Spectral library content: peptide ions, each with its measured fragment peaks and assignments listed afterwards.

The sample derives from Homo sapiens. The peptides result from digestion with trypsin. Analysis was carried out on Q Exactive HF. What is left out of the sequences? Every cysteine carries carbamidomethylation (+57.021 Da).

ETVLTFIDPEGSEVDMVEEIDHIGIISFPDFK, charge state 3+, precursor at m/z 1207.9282
249.1233 9 TF internal
256.2259 25
294.1785 42 y2+
312.1544 52 b3-H2O+
330.1647 53 b3+
362.2035 9 LTF internal
366.1404 13
374.2077 7
397.2439 7
443.2497 10 b4+
477.2321 8 TFID internal
506.2601 87 y4+
508.2730 29
526.2862 37 b5-H2O+
542.2578 11
560.2722 9
599.2703 7
650.3324 51
653.3259 10 y5+
655.3416 27
673.3538 24 b6-H2O+
691.3584 11 b6+
714.2875 22
740.3538 40 y6+
786.4335 13 b7-H2O+
853.4430 28 y7+
1023.5419 31 y9+
1118.6658 11
1120.5642 11
1136.6400 10 y10+
1205.5599 11
1216.6583 8
1239.0977 11 y22++
1239.6190 8
1273.6906 23 y11+
1285.6846 9
1300.6838 8
1343.6403 8 y24-NH3++
1352.1479 100 y24++
1388.7191 22 y12+
1409.6500 28 y25++
1410.1530 54 y25++ isotope
1466.2002 14 y26++
1467.1836 9
1501.7654 9
1533.7872 9
1539.7606 11 y27++
1540.2405 9
1540.7235 13
1581.7567 9 y28-NH3++
1590.2511 11 y28++
1590.7301 25
1695.8395 10
1759.8705 27 y15+
1858.9419 12 y16+
1989.9781 11 y17+
2106.0051 22
2199.0422 10
Confidence: secure

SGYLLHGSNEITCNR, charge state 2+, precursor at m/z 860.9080
136.0759 15 immonium Y
175.1186 5 y1+
195.0878 5 HG internal
251.1501 3 LH internal
289.1635 2 y2+
302.4492 3
308.1237 47 b3+
376.1872 4
393.2119 11 a4+
403.1975 2 b4-H2O+
421.2073 29 b4+
449.1917 5 y3+
489.2719 2
506.2975 7 a5+
513.2479 5
516.2888 2
534.2902 11 b5+
550.2372 12 y4+
585.2616 5 y10-H2O++
594.2642 34 y10++
626.3291 7
643.3571 14 a6+
650.8091 10 y11++
653.3430 3 b6-H2O+
663.3207 8 y5+
671.3508 23 b6+
699.3417 3
707.3469 5 y12++
728.3698 5 b7+
788.8795 3 y13++
792.3638 6 y6+
815.4058 6 b8+
851.8990 9 prec-H2O++
852.3989 14 prec-NH3++
906.4126 6 y7+
929.4388 2 b9+
993.4427 20 y8+
995.4210 2
1032.4675 2
1033.4414 3 y9-NH3+
1050.4613 100 y9+
1058.4867 5 b10+
1143.5459 2
1170.5004 2 y10-NH3+
1171.5583 6 b11+
1187.5199 84 y10+
1300.6095 19 y11+
Confidence: secure

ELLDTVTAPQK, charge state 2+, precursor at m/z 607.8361
84.0453 7 immonium E-H2O
84.0813 14 immonium K-NH3
86.0969 73 immonium L/I
101.0716 4 immonium Q
102.0554 6 a1+
110.0716 6
115.0872 4
120.0810 48
129.1022 34 y1-H2O+
130.0652 14
130.0867 7 y1-NH3+
133.0433 10
136.0755 12
147.1128 14 y1+
173.1284 8 TV-CO internal
175.1192 21
185.0915 4
197.1282 21
199.1809 3
201.1236 8 TV internal
215.1388 100 a2+
215.1623 4
217.0822 10 DT internal
225.1236 16 b2-H2O+
226.1187 20 PQ internal
229.1183 17 LD internal
243.1335 57 b2+
257.6587 11
302.4999 3
312.1554 8 LDT-H2O internal
318.6833 8
330.1660 7 LDT internal
337.1844 4
338.2070 13 b3-H2O+
372.2238 97 y3+
399.2329 8
407.2258 4
443.2614 26 y4+
453.2327 4 b4-H2O+
497.2863 4
514.3093 67
536.2694 9
544.3081 45 y5+
554.2808 15 b5-H2O+
559.2949 4
629.3324 8
643.3788 30 y6+
664.3536 7
682.3669 10
719.3799 3
730.3845 18
744.4238 40 y7+
752.3903 3
754.9114 9
824.3958 7
831.4287 12
841.4380 9 y8-H2O+
842.4069 15
859.4517 65 y8+
954.5229 3 y9-H2O+
961.4660 4
972.5338 47 y9+
978.4902 7
989.4589 4
Confidence: secure